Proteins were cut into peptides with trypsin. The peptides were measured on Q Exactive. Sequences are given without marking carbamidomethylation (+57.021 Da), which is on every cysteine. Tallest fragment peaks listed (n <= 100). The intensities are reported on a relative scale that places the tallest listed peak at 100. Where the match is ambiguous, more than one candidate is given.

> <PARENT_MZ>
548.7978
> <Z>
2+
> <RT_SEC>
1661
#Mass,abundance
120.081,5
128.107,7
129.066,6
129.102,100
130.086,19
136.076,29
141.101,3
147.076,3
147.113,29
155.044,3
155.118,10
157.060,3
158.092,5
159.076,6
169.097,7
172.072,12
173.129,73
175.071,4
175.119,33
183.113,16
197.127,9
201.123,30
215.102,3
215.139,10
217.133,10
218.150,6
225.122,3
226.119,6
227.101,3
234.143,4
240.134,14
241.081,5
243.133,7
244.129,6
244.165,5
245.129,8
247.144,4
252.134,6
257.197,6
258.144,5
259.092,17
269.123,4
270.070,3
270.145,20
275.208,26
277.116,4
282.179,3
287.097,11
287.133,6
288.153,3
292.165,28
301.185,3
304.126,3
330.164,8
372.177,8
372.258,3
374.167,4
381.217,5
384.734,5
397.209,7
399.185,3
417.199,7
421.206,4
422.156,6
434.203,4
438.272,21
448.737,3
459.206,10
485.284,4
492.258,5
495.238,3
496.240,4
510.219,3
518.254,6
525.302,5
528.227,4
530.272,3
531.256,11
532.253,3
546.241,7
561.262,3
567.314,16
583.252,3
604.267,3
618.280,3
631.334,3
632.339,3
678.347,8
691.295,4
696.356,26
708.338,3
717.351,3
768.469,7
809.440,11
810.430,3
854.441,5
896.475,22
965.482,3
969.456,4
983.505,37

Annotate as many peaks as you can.
147.113 y1, 275.208 y2, 438.272 y3, 567.314 y4, 696.356 y5, 809.440 y6, 896.475 y7, 448.737 y7++, 983.505 y8, 492.258 y8++, 201.123 b2, 288.153 b3, 129.102 y1-H2O, 130.086 y1-NH3, 257.197 y2-H2O, 678.347 y5-H2O, 183.113 b2-H2O, 270.145 b3-H2O, 173.129 a2, 147.076 SS-CO internal, 157.060 SS-H2O internal, 175.071 SS internal, 215.139 IE-CO internal, 225.122 IE-H2O internal, 241.081 EE-H2O internal, 243.133 IE internal, 259.092 EE internal, 292.165 YK internal, 330.164 SIE internal, 372.177 IEE internal, 417.199 SSIE internal, 421.206 EYK internal, 422.156 EEY internal, 459.206 SIEE internal, 136.076 Imm-Y

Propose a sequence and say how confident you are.
* ISSIEEYKK	0.99

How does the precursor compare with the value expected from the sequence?
The deviation from the calculated m/z of 548.7979 is -0.1 ppm.

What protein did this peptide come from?
Galactoside ABC transporter, permease protein, putative (TDE_2215, Q73KK3), residues 60 to 68.